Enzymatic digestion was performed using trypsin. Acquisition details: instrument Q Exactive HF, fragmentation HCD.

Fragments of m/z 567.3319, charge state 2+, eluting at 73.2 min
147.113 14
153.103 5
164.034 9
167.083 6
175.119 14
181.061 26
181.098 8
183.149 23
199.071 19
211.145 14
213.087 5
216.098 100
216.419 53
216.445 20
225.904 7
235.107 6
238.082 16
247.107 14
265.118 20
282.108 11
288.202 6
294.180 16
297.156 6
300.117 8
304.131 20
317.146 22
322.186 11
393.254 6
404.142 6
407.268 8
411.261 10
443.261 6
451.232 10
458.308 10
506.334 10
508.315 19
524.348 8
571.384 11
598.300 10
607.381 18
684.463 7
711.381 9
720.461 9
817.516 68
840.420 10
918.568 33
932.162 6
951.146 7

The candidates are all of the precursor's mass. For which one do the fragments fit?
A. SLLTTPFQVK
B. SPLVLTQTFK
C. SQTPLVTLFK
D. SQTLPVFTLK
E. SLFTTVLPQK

C - SQTPLVTLFK. b and y ions matched: 1 for A, 2 for B, 10 for C, 7 for D and 1 for E.

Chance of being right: 99%
Interpreted peaks:
ion	m/z
y1	147.113
int(PL-CO)	183.149
b2-NH3	199.071
int(PL)	211.145
b2	216.098
y2	294.180
b3-NH3	300.117
b3	317.146
y3	407.268
int(TPLV)	411.261
y4	508.315
int(PLVTL)	524.348
y5	607.381
y6	720.461
y7	817.516
y8	918.568